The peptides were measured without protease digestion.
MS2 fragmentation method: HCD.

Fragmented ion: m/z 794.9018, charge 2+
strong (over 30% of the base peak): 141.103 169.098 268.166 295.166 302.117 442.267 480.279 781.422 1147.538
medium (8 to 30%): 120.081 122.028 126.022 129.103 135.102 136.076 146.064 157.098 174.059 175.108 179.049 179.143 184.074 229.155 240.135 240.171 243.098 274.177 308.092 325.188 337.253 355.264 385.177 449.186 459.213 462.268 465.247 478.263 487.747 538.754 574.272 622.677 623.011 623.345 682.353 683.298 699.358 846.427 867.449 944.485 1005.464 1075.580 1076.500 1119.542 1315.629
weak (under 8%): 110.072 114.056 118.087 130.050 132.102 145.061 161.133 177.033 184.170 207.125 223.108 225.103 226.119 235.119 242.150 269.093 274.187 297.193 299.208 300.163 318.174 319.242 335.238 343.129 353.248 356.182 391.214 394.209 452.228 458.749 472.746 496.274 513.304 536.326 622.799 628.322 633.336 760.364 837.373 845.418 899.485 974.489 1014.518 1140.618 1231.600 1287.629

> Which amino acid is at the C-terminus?
Residue: valine (V).

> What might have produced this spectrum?
1. (ac)-MQFPHPGPAAAPAVGV	99%

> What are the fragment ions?
110.072 (imm. H); 118.087 (y1); 120.081 (imm. F); 146.064 (a1); 157.098 (y2-18); 174.059 (b1); 175.108 (y2); 226.119 (int(GPA)); 240.135 (int(PAA)); 268.166 (int(PAV)); 274.177 (y3); 302.117 (b2); 325.188 (int(PAVG)); 394.209 (int(PGPAA)); 442.267 (y5); 449.186 (b3); 465.247 (int(PGPAAA)); 513.304 (y6); 538.754 (b10^2); 574.272 (b11^2); 622.799 (b12^2); 683.298 (b5); 837.373 (b7); 1005.464 (b9); 1076.500 (b10); 1119.542 (a11); 1140.618 (y13); 1147.538 (b11); 1287.629 (a13); 1315.629 (b13)

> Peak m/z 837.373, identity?
m/z 837.373 is assigned as b7, that is, the first 7 residues (MQFPHPG), charge 1+.